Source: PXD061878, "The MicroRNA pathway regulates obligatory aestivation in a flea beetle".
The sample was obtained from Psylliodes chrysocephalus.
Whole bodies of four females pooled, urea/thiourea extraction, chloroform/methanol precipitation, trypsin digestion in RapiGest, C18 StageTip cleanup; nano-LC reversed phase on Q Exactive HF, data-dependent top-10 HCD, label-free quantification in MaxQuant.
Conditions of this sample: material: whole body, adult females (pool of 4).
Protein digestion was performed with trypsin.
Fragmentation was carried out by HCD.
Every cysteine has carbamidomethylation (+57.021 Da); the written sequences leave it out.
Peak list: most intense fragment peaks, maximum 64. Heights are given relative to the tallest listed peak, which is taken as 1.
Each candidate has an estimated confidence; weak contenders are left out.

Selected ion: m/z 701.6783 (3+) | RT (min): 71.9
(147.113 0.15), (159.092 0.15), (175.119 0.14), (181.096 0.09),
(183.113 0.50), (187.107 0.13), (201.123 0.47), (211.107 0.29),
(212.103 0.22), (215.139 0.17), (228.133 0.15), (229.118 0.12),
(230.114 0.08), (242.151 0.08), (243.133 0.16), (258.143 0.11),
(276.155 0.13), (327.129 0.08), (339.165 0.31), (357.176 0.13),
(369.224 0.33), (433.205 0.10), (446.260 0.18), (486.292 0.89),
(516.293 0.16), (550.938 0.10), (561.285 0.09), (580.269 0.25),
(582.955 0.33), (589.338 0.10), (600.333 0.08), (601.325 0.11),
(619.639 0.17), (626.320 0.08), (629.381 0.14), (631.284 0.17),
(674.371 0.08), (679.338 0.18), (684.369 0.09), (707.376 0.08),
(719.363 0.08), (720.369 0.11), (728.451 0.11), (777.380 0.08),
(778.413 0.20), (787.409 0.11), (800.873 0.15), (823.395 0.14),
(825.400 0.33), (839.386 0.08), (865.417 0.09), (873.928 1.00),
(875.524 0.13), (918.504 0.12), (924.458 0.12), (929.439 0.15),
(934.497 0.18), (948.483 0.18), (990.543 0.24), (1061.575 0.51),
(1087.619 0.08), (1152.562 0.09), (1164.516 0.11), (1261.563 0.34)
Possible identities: {"EVQPPDWVLDHWDPLEK": "99%"}
Mods: none; Cleavages seen: 11 of 16; From protein: NADH dehydrogenase [ubiquinone] 1 beta subcomplex subunit 9 (PSYICH_LOCUS13901, A0A9P0DBY4)
Peak assignments: y1 at 147.113 | immonium W at 159.092 | a2 at 201.123 | b2-H2O at 211.107 | int LE-CO at 215.139 | int VQ at 228.133 | b2 at 229.118 | int LE at 243.133 | y2-H2O at 258.143 | y2 at 276.155 | b3-H2O at 339.165 | b3 at 357.176 | y4 at 486.292 | y14^3 at 582.955 | y5 at 601.325 | y10^2 at 626.320 | y11^2 at 719.363 | y13^2 at 825.400 | y14-NH3^2 at 865.417 | y14^2 at 873.928 | y7 at 924.458 | y15-NH3^2 at 929.439 | y9 at 1152.562